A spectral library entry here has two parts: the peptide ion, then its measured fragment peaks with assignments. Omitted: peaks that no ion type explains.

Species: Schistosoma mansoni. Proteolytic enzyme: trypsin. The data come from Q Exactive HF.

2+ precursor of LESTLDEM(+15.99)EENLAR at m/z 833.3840
175.118 22 y1
215.138 57 a2
243.133 46 b2
246.156 16 y2
312.155 9 b3-H2O
330.166 11 b3
359.239 11 y3
413.203 16 b4-H2O
473.281 15 y4
602.325 17 y5
731.367 26 y6
814.400 16 y7-CH4SO
878.400 21 y7
943.446 43 y8-CH4SO
1007.444 26 y8
1058.473 100 y9-CH4SO
1122.468 74 y9
1171.557 33 y10-CH4SO
1235.560 24 y10
1272.606 11 y11-CH4SO
1336.600 8 y11
1359.632 20 y12-CH4SO
1360.647 22 y12-CH4SO isotope
1423.641 30 y12
P(correct): 99%

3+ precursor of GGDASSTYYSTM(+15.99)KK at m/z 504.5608
115.050 43 b2
129.102 15 y1-H2O
136.075 80 imm. Y
141.066 6 internal AS-H2O
145.060 4 internal GD-CO
147.113 4 y1
159.076 25 internal AS
173.055 5 internal GD
187.071 4 internal DA
230.076 38 b3
275.208 8 y2
422.244 7 y3
546.326 16 y5-CH4SO
610.322 41 y5
709.386 49 y6-CH4SO
773.385 100 y6
872.453 16 y7-CH4SO
936.447 45 y7
973.493 12 y8-CH4SO
P(correct): 99%